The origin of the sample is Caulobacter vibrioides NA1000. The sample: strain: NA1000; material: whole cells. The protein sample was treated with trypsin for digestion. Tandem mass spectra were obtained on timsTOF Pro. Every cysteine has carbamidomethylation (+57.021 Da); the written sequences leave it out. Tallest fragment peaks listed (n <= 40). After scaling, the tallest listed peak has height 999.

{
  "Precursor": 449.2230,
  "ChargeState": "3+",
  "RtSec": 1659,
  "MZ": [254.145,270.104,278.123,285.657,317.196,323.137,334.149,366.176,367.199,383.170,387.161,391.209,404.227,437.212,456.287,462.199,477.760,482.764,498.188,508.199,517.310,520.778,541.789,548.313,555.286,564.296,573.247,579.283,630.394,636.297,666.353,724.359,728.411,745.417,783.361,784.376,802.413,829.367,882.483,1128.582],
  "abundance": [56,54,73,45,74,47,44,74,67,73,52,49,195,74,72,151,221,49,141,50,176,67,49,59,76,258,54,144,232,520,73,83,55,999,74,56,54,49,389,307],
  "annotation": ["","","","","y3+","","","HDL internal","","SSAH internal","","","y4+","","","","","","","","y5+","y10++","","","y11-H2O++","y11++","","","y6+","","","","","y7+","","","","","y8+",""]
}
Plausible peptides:
- SMSSAHDLLSAAR 99%
PTMs: none; Calculated mass: 1344.6456 Da; Intensity explained: 48%; Bonds covered: 8 of 12; Protein: histidine kinase (CCNA_03675, A0A0H3CCT3); Residues: 321-333; Taxon: Caulobacter vibrioides; Residues whose order the peaks leave open: S1-M2, S4-A5, A11-R13